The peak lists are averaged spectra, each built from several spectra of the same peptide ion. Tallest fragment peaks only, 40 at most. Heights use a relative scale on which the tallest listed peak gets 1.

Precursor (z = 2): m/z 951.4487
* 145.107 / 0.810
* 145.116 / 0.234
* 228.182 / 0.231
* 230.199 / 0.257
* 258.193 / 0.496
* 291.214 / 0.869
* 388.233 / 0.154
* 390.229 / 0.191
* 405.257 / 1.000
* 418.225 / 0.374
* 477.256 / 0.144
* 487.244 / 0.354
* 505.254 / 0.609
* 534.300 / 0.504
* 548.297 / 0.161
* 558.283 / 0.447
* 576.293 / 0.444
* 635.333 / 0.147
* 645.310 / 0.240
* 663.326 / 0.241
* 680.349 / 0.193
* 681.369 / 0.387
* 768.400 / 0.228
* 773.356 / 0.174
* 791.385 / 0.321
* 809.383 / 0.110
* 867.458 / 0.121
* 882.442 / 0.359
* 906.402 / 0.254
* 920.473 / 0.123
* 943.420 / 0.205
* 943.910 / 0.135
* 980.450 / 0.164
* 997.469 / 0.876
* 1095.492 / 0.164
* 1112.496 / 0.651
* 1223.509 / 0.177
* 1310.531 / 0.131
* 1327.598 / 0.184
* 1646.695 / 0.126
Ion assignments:
- 291.21: y1
- 405.26: y2
- 534.30: y3
- 681.37: y4
- 768.40: y5
- 882.44: y6
- 997.47: y7
- 258.19: b1
- 418.23: b2
- 505.25: b3
- 576.29: b4
- 663.33: b5
- 791.39: b6
- 388.23: y2-NH3
- 980.45: y7-NH3
- 487.24: b3-H2O
- 558.28: b4-H2O
- 645.31: b5-H2O
- 230.20: a1
- 390.23: a2
- 477.26: a3
- 548.30: a4
- 635.33: a5
- 145.11: intact tag
Proposed peptides:
#1 [iTRAQ4plex]-LC[Carbamidomethyl]SASQNDNSFENK[iTRAQ4plex]: very strong, 99%
Explained intensity: 75%; Bond coverage: 13 of 13; Residues the ladder does not order: none

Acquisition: The sample analysed here came from Plasmodium falciparum. MS2 fragmentation method: HCD.